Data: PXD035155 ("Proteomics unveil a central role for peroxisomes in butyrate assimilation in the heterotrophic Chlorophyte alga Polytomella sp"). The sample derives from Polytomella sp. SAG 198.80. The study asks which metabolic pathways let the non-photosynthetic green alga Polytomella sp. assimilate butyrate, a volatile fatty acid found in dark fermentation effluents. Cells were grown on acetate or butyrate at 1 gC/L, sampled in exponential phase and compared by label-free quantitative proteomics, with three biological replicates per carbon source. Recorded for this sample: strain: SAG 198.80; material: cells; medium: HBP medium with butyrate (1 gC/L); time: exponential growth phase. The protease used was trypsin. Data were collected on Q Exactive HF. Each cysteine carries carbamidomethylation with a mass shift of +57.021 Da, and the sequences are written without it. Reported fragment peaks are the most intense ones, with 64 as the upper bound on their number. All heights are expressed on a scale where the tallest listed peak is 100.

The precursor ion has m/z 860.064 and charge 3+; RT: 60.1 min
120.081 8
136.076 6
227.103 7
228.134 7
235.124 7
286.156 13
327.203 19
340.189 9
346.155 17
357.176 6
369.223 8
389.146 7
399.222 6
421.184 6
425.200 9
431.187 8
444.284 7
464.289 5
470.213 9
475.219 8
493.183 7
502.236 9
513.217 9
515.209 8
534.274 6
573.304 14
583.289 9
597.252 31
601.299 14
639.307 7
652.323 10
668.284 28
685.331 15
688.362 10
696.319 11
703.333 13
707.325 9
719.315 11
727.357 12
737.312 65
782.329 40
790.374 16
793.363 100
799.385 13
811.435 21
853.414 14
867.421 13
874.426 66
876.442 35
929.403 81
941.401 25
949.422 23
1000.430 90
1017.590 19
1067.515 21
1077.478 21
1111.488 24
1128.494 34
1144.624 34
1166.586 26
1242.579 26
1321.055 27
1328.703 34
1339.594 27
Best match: LW[Oxidation]DAVPFTEFDLQAFNAGDYDK
Certainty: 0.40
Other possibilities: another sequence or form (prob. 0.60)
Marked peaks: {"120.081": "immonium F", "136.076": "immonium Y", "357.176": "DLQ internal", "389.146": "W[Oxidation]DA internal", "425.200": "y3", "431.187": "b3", "475.219": "PFTE internal", "502.236": "b4", "573.304": "a5", "583.289": "b5-H2O", "597.252": "y5", "601.299": "b5", "668.284": "y6", "737.312": "PFTEFD internal", "782.329": "y7", "929.403": "y8", "1000.430": "y9", "1111.488": "y10-NH3", "1128.494": "y10", "1339.594": "y12-NH3"}